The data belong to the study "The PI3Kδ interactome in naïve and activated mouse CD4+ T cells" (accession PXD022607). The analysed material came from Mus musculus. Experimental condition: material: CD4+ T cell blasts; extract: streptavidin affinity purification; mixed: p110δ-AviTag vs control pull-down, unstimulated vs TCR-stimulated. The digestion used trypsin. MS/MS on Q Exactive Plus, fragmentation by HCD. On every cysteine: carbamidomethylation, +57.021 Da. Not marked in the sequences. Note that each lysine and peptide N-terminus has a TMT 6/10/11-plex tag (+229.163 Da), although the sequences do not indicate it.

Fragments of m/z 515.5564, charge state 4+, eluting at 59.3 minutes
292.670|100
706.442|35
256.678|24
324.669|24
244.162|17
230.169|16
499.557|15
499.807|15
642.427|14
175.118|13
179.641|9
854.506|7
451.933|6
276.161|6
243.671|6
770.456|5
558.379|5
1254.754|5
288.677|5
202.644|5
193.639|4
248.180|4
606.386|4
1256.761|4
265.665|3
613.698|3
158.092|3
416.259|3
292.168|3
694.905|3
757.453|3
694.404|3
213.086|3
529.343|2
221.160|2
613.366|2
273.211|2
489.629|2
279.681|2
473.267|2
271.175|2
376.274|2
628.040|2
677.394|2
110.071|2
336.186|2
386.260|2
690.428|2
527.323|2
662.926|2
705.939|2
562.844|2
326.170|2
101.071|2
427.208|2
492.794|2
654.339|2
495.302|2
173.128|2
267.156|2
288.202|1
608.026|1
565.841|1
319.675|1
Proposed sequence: RM(ox)N(deam)SIKPDLIQLR
Conf.: 0.98
Mods: oxidation on M2 and deamidation on N3
Molecular formula: C84[13C]8H161N23[15N]2O25S
Mass error: -2.9 ppm
Explained intensity: 41%
From protein: Phosphatidylinositol 3-kinase regulatory subunit alpha (Pik3r1, P26450)
Protein positions: 562-574
Measured neutral mass: 2058.196 Da
Fragment ions: y10^2+ (706.442), b3^2+ (324.669), tag ion (230.169), p-CH4SO^4+ (499.557), p-CH4SO^4+ isotope (499.807), y5 (642.427), y1 (175.118), y7 (854.506), int. SIK (558.379), b1^2+ (193.639), y8^2+ (606.386), y1-NH3 (158.092), y3 (416.259), y6 (757.453), y4 (529.343), b8^3+ (473.267), y2-NH3 (271.175), y9^2+ (662.926), int. PDL (326.170), immonium Q (101.071), b2^2+ (267.156), y2 (288.202)